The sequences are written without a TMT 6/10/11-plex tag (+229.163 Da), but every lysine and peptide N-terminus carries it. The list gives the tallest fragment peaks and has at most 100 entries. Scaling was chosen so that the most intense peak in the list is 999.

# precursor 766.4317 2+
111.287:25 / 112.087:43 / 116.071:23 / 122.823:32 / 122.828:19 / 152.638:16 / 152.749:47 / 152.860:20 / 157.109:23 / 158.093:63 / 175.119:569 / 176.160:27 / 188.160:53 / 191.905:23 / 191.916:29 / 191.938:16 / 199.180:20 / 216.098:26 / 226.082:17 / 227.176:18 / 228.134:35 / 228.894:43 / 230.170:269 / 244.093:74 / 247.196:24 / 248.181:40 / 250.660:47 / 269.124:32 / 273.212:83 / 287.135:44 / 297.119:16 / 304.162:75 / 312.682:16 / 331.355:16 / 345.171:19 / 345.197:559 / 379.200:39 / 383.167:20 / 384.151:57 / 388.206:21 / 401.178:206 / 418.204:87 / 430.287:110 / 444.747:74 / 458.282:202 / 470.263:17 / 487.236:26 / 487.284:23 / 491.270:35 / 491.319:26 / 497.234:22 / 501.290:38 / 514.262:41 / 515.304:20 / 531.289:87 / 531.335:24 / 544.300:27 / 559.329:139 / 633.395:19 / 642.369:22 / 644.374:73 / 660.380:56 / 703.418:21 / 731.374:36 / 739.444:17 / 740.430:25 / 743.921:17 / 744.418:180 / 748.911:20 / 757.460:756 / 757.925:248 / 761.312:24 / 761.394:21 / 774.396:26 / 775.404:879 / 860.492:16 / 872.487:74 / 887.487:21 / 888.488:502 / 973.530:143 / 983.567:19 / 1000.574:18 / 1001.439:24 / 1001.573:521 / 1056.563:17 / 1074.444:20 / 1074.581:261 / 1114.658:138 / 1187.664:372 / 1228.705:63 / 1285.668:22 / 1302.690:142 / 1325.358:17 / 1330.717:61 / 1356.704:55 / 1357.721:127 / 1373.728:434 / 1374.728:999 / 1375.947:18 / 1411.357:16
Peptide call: DLTTDLLINER (99%)
Mods: only the fixed ones
Precursor mass error: +2.1 ppm
Explained intensity: 67%
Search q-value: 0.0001
Source protein: Large ribosomal subunit protein bL17 (rplQ, A0A0D6U9Y8)
Species: Lacticaseibacillus rhamnosus
Observed mass: 1530.849 Da
Order not fixed by the main ion series: none
Peak annotations: 112.087 is Imm-R-NH3 | 157.109 is y1-H2O | 158.093 is y1-NH3 | 175.119 is y1 | 199.180 is internal-LL-CO | 216.098 is internal-NE-CO | 226.082 is internal-NE-H2O | 227.176 is internal-LL | 228.134 is internal-IN | 230.170 is intact tag | 244.093 is internal-NE | 287.135 is y2-NH3 | 304.162 is y2 | 345.197 is b1 | 401.178 is y3-NH3 | 418.204 is y3 | 430.287 is a2 | 458.282 is b2 | 470.263 is internal-LINE | 514.262 is y4-NH3 | 531.289 is y4 | 531.335 is a3 | 559.329 is b3 | 642.369 is b4-H2O | 644.374 is y5 | 660.380 is b4 | 739.444 is y6-H2O | 740.430 is y6-NH3 | 757.460 is y6 | 757.925 is precursor-NH3^2 | 775.404 is b5 | 860.492 is a6 | 872.487 is y7 | 888.488 is b6 | 973.530 is y8 | 983.567 is b7-H2O | 1001.573 is b7 | 1056.563 is y9-H2O | 1074.581 is y9 | 1114.658 is b8 | 1187.664 is y10 | 1228.705 is b9

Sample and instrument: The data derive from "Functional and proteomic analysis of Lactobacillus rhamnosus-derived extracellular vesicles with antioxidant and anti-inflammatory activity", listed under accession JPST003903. The sample derives from Lacticaseibacillus rhamnosus. Proteins were proteolysed with trypsin. Method used for fragmentation: HCD.